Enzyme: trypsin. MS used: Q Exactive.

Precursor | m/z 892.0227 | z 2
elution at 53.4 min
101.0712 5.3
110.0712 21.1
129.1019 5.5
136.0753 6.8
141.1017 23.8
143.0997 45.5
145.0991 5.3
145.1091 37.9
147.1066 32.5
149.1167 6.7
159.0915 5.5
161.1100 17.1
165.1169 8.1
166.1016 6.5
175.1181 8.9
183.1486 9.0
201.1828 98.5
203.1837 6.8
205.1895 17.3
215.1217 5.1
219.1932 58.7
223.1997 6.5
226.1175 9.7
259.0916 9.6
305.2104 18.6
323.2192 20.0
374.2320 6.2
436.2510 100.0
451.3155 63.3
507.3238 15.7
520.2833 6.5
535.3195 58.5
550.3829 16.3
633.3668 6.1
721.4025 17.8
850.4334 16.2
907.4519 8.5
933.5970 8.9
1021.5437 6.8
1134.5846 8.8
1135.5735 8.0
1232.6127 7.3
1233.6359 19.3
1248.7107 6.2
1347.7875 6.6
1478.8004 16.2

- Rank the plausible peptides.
  [iTRAQ8plex]-MVWEGLNVVK[iTRAQ8plex]
Confidence: 0.99
Alternatives: n/a

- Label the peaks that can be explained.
  159.09 imm W; 305.21 tag ion; 436.25 b1; 451.32 y1; 507.32 a2; 535.32 b2; 550.38 y2; 721.40 b3; 850.43 b4; 907.45 b5; 933.60 y6; 1134.58 b7; 1233.64 b8; 1248.71 y8; 1347.79 y9